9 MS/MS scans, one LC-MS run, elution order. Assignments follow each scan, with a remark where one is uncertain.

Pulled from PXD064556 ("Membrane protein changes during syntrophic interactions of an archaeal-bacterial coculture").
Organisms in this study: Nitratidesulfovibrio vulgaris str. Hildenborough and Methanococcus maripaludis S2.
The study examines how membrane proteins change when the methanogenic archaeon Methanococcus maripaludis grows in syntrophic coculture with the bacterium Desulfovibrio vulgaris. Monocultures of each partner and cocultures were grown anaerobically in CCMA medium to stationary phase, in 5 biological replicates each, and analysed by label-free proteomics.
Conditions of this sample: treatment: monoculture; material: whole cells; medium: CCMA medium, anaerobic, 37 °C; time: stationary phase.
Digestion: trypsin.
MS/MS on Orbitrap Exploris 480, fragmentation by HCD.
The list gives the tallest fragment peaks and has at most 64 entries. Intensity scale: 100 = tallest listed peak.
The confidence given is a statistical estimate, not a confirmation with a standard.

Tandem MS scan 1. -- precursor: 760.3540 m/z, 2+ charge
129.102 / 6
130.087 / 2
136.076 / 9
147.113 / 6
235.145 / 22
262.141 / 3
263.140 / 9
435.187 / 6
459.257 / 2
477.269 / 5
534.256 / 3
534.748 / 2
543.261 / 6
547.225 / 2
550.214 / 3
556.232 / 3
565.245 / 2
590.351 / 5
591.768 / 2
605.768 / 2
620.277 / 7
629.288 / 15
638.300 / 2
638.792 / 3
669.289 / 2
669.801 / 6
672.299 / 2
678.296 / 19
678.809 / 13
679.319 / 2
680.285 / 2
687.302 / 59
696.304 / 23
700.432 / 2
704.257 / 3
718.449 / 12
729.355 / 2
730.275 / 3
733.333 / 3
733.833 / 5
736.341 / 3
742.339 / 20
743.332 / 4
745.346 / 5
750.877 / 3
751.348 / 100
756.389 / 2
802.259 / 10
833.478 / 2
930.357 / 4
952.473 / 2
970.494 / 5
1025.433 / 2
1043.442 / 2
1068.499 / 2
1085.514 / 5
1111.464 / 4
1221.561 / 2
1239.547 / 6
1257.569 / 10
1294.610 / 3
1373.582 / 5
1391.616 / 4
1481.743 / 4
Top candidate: YVGDDVDKISKDK, carrying a calcium ion in place of two protons (+37.947 Da) at an undetermined site - 0.90
Protein's organism: Methanococcus maripaludis
Peak annotations: y1 +K 147.113, y2 +D 262.141, y4 +SK 477.269, y5 +I 590.351, y6 +K 718.449, y8 +VD(+37.95) 970.494, y9 +D 1085.514, y9^2+ 543.261, y11 +GD 1257.569, y11^2+ 629.288, b2 +YV 263.140, b4 +GD 435.187, b5 +D 550.214, b7 +VD(+37.95) 802.259, b8 +K 930.357, b9 +I 1043.442, b12 +SKD 1373.582, b12^2+ 687.302, y1-H2O 129.102, y1-NH3 130.087, y4-H2O 459.257, y6-H2O 700.432, y8-H2O 952.473, y9-NH3 1068.499, y9-H2O^2+ 534.256, y9-NH3^2+ 534.748, y10-H2O^2+ 591.768, y11-H2O 1239.547, y11-H2O^2+ 620.277, b9-H2O 1025.433, b12-H2O^2+ 678.296, a2 235.145, precursor-H2O^2+ 751.348, immonium Y 136.076

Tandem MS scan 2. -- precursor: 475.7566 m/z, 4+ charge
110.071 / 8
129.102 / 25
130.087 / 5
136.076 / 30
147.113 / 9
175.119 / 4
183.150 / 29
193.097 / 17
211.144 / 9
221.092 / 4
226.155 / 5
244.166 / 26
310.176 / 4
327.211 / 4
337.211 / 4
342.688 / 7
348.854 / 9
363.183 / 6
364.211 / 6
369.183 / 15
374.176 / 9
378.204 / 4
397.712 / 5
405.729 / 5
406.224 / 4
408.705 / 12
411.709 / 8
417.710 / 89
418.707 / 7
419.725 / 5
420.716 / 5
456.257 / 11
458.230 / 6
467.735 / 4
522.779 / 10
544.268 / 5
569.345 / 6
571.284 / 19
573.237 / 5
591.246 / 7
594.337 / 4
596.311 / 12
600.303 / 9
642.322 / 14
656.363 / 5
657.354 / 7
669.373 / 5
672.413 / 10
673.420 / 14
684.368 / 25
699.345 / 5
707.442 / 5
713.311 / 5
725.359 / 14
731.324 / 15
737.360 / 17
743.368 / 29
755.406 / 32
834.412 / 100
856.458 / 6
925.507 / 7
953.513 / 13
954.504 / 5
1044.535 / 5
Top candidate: IGRIEDATPIPHDGTT(-18.01)PK - 0.40; or IGRIEDATPIPHDGT(-18.01)TPK - 0.30; or IGRIEDATPIPHD(-18.01)GTTPK - 0.15
The doubt is over which residue is modified.
Protein's organism: Methanococcus maripaludis
Peak annotations, taking the likeliest candidate: y1 +K 147.113, y2 +P 244.166, y6 600.303, y7 +H 737.360, y7^2+ 369.183, y8 +P 834.412, y8^2+ 417.710, y10^2+ +PI 522.779, y10^3+ 348.854, y17^3+ 596.311, b3 +IGR 327.211, b5 +IE 569.345, b6 +D 684.368, b6^2+ 342.688, b7 +A 755.406, b7^2+ 378.204, b8 +T 856.458, b9 +P 953.513, y1-H2O 129.102, y1-NH3 130.087, y2-H2O 226.155, y3-NH3 310.176, y8-H2O^2+ 408.705, b8-H2O^2+ 419.725, a9 925.507, internal PI-CO 183.150, internal PI 211.144, internal GRIE 456.257, immonium H 110.071

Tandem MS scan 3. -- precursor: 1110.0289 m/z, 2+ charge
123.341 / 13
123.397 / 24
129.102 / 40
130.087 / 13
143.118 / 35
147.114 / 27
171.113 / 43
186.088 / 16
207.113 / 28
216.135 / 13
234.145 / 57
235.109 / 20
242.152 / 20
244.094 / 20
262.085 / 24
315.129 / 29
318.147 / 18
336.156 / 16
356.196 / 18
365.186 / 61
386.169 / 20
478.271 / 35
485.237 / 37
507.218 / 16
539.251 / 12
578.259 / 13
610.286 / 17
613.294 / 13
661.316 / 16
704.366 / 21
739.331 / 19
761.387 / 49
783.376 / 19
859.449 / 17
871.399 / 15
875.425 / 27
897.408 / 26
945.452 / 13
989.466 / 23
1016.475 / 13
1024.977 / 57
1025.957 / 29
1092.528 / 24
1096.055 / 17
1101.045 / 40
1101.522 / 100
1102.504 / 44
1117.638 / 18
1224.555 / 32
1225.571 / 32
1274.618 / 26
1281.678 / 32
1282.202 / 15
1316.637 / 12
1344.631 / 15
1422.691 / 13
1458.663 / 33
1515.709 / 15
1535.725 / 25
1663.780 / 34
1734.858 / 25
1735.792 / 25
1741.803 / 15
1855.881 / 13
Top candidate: none found

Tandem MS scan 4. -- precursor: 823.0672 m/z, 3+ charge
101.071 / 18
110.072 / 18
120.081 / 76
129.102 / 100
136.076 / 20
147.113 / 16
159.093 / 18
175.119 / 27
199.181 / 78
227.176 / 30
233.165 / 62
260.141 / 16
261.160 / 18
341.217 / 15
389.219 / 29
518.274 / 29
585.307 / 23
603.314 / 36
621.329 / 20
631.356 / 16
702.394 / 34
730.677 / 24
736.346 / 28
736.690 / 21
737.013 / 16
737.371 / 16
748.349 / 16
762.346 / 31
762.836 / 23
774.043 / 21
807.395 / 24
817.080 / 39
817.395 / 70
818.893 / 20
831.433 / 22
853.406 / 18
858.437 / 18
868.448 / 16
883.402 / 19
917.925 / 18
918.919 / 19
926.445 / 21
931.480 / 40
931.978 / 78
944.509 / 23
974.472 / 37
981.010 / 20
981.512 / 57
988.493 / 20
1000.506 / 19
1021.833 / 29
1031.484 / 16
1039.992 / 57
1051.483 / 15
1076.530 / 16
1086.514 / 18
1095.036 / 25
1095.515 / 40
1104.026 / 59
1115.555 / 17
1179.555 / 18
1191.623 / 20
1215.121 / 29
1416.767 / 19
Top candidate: FIQMLENHPVFELEALGASQR and a calcium ion in place of two protons (+37.947 Da), position not fixed by the fragments - 0.90
Protein's organism: Methanococcus maripaludis
Peak annotations: y1 +R 175.119, y5 518.274, y6 +L 631.356, y7 +A 702.394, y8 +E 831.433, y9 +L 944.509, y13 1416.767, y16^2+ +E(+37.95)NH 917.925, y17^2+ +L 974.472, y18^2+ +M 1039.992, y19^2+ +Q 1104.026, y19^3+ 736.346, y20^3+ +I 774.043, b2 +FI 261.160, b3 +Q 389.219, b12^2+ 762.346, b13^2+ +L 818.893, b14^2+ +E 883.402, b15^2+ +A 918.919, y18-NH3^2+ 1031.484, y19-H2O^2+ 1095.036, y19-NH3^2+ 1095.515, a2 233.165, precursor-H2O^3+ 817.080, precursor-NH3^3+ 817.395, immonium Q 101.071, immonium H 110.072, immonium F 120.081

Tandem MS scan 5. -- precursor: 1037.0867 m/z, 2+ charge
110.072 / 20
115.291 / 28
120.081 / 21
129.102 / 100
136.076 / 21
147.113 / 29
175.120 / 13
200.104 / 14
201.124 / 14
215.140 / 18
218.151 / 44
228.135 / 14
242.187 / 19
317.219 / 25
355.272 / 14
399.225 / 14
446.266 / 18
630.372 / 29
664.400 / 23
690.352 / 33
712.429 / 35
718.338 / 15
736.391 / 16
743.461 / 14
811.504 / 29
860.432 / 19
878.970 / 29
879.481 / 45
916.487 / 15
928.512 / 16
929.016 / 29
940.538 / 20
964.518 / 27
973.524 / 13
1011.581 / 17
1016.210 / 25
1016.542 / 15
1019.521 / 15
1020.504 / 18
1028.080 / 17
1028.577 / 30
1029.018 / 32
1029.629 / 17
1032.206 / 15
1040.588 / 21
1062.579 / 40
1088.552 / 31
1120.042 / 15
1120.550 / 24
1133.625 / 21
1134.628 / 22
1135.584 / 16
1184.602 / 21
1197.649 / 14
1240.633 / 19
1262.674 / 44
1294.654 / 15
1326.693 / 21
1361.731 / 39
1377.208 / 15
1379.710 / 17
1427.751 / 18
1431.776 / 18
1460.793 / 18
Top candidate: LKIEEVVEAPEAIALEVAK and a sodium ion in place of a proton (+21.982 Da), position not fixed by the fragments - 0.90
Protein's organism: Methanococcus maripaludis
Peak annotations: y1 +K 147.113, y2 +A 218.151, y3 +V 317.219, y4 +E 446.266, y6 +AL 630.372, y7 +I 743.461, y10 +PE(+21.98)A 1062.579, y11 +A 1133.625, y12 +E 1262.674, y13 +V 1361.731, y14 +V 1460.793, y17^2+ +IEE 916.487, b2 +LK 242.187, b3 +I 355.272, b6 +EEV 712.429, b7 +V 811.504, b8 +E 940.538, b9 +A 1011.581, b16^2+ 878.970, b17^2+ +V 928.512, y1-H2O 129.102, y2-NH3 201.124, precursor-H2O^2+ 1028.080, precursor-NH3^2+ 1028.577, internal VVEA 399.225, b17^2+ M+1 929.016, y11 M+1 1134.628

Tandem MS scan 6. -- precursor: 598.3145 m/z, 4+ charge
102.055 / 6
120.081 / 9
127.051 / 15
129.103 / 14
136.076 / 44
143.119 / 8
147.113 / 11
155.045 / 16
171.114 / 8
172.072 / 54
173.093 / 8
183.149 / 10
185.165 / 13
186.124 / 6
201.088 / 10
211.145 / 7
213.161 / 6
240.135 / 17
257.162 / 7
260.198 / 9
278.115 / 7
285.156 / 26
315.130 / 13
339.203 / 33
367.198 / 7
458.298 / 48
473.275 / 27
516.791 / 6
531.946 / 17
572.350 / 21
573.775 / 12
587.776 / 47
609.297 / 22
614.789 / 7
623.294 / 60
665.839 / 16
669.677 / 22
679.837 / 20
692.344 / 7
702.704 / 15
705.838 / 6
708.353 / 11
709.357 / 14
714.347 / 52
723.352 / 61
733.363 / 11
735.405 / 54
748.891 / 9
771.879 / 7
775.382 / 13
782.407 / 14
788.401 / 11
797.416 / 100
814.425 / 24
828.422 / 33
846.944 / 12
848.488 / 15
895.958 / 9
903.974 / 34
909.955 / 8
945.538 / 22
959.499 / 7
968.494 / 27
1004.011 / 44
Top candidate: GNLVAENVPLEAISPLYNPTIK plus a calcium ion in place of two protons (+37.947 Da), site not determined - 0.90
Protein's organism: Methanococcus maripaludis
Peak annotations: y1 +K 147.113, y2 +I 260.198, y4 +PT 458.298, y6 +YN 735.405, y7 +L 848.488, y8 +P 945.538, y8^2+ 473.275, y9^2+ +S 516.791, y12^2+ +E(+37.95)AI 692.344, y13^2+ +L 748.891, y15^2+ +VP 846.944, y16^2+ +N 903.974, y17^2+ +E 968.494, y18^2+ +A 1004.011, b2 +GN 172.072, b3 +L 285.156, b8 797.416, y1-H2O 129.103, y14-H2O^2+ 788.401, y17-H2O^2+ 959.499, b2-NH3 155.045, b4-NH3 367.198, a3 257.162, internal VA-CO 143.119, internal VA 171.114, internal AE-CO 173.093, internal PL-CO 183.149, internal LV-CO 185.165, internal AE 201.088, internal PL 211.145, internal LV 213.161, internal YN 278.115, internal AEN 315.130, immonium E 102.055, immonium Y 136.076

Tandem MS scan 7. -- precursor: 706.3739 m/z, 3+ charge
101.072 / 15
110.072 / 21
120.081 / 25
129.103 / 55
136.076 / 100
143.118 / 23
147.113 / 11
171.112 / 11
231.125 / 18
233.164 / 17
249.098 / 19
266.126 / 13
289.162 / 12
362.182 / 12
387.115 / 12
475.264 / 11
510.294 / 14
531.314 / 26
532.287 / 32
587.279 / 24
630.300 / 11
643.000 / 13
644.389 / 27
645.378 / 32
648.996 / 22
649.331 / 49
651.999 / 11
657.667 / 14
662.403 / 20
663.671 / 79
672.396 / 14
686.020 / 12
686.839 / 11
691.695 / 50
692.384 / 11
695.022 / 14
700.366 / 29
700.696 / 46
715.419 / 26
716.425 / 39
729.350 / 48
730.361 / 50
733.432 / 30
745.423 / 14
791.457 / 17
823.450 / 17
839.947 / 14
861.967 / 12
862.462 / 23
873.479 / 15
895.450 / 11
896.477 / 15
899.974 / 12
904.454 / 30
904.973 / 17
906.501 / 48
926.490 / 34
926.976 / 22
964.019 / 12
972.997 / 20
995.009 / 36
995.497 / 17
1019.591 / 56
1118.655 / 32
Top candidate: KHETLAIVEEALTIIENR + a potassium ion in place of a proton (+37.956 Da) (site open) - 0.40
Peak annotations: y2 +NR 289.162, y6 745.423, y15^2+ 861.967, y16^2+ +E 926.490, y17^2+ +H 995.009, y17^3+ 663.671, b11^2+ 630.300, b12^2+ +L 686.839, precursor-H2O^3+ 700.366, precursor-NH3^3+ 700.696, immonium H 110.072, y15^2+ M+1 862.462

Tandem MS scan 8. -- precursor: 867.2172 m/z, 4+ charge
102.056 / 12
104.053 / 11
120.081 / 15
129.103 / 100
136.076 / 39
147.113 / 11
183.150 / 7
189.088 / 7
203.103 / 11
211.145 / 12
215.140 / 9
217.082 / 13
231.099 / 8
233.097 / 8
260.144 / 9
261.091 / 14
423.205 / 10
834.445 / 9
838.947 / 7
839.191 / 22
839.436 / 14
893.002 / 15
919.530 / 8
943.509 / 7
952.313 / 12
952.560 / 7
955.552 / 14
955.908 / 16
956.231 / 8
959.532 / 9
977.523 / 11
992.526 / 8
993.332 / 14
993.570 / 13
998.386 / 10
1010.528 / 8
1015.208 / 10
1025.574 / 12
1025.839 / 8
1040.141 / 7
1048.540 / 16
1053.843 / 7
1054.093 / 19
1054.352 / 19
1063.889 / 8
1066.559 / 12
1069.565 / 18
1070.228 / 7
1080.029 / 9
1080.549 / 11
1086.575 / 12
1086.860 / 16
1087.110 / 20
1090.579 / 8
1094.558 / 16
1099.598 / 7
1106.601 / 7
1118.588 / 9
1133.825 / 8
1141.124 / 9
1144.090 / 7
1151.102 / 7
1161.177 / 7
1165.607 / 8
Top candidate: IPLLGQEMVVVKLDTDDDLAIVGTEAYEGVIK and a sodium ion in place of a proton (+21.982 Da), position not fixed by the fragments - 0.40
Peak annotations: y1 +K 147.113, y10 1066.559, y11 +V 1165.607, y20^2+ 1080.029, y21^2+ +K 1144.090, b2 +IP 211.145, b20^2+ 1094.558, b21^2+ +I 1151.102, y1-H2O 129.103, y10-H2O 1048.540, a2 183.150, immonium E 102.056, immonium M 104.053, immonium Y 136.076

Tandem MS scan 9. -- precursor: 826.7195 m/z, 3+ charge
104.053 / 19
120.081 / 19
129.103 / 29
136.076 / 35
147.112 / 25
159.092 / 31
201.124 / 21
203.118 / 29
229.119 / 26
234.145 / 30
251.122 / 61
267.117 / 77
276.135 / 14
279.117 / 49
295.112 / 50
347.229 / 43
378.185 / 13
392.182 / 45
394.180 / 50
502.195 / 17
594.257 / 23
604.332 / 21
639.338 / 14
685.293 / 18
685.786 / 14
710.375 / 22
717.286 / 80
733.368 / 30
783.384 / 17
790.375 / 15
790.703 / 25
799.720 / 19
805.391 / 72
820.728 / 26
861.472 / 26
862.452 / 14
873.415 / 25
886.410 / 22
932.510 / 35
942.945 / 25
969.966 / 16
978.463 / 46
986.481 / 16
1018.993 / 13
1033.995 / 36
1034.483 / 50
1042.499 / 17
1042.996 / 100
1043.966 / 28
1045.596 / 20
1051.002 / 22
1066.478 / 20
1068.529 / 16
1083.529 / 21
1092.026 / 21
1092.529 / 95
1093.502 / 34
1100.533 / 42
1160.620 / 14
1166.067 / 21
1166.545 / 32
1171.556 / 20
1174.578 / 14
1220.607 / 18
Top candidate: M(+15.99)FVEALEEIAMDIAKEAADLSK + a calcium ion in place of two protons (+37.947 Da) (site open) - 0.90
Protein's organism: Methanococcus maripaludis
Peak annotations: y1 +K 147.112, y2 +S 234.145, y3 +L 347.229, y6 +AAD 604.332, y7 +E 733.368, y8 +K 861.472, y9 +A 932.510, y10 +I 1045.596, y11 +D 1160.620, y16^2+ 886.410, y17^2+ +L 942.945, y18^2+ +A 978.463, y19^2+ +E 1042.996, y20^2+ +V 1092.529, y21^2+ +F 1166.067, b2 +M(+15.99)F 295.112, b3 +V 394.180, b5 +EA 594.257, b19^2+ 1066.478, b21^2+ +LS 1166.545, y1-H2O 129.103, y18-NH3^2+ 969.966, y19-H2O^2+ 1033.995, y19-NH3^2+ 1034.483, y20-H2O^2+ 1083.529, a2 267.117, precursor-CH4SO^3+ 805.391, precursor-H2O^3+ 820.728, internal LS 201.124, internal VE 229.119, immonium M 104.053, immonium F 120.081